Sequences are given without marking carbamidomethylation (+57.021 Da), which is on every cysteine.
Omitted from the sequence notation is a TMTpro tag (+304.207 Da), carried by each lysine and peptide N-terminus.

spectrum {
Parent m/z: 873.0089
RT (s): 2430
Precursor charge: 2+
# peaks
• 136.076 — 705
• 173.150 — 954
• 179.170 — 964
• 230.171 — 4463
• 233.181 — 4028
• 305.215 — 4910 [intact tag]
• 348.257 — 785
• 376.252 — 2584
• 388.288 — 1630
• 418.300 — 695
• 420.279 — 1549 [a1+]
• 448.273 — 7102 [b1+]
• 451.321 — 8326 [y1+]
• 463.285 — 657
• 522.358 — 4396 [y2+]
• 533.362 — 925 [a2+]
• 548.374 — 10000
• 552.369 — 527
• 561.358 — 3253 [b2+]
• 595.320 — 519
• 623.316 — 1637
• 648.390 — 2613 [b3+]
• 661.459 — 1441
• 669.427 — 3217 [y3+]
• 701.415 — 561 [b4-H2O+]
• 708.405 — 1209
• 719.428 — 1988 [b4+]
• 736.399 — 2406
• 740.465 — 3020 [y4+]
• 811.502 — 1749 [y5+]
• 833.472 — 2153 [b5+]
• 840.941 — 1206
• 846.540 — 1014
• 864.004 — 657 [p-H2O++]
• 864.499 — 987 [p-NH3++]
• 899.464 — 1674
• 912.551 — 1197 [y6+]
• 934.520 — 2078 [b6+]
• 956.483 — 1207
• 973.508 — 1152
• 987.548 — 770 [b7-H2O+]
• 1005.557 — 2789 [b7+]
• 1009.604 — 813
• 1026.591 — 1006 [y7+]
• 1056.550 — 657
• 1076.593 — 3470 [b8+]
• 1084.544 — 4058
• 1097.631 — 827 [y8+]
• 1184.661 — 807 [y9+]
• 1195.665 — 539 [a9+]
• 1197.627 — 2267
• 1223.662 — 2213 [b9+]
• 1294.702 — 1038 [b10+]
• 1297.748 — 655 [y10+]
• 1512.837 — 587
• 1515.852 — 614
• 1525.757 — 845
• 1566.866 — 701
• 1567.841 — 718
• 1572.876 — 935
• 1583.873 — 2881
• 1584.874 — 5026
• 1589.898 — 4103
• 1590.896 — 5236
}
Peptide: E(me)LSANTAAFAK 90%
PTMs: methylation on E1
Chemical formula: C66[13C]14H131N15[15N]4O23
Theoretical neutral mass: 1744.0016 Da
Intensity explained: 48%
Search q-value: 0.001
Source protein: Sorting nexin-2 (SNX2, O60749)
Residues: 336-346
Taxon: Homo sapiens
Measured neutral mass: 1744.003 Da
Order taken from the database: none

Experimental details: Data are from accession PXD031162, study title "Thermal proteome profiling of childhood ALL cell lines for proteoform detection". The origin of the sample is Homo sapiens. Digestion of the proteins employed trypsin. Peptides were fragmented with HCD and the spectra were recorded on Q Exactive HF.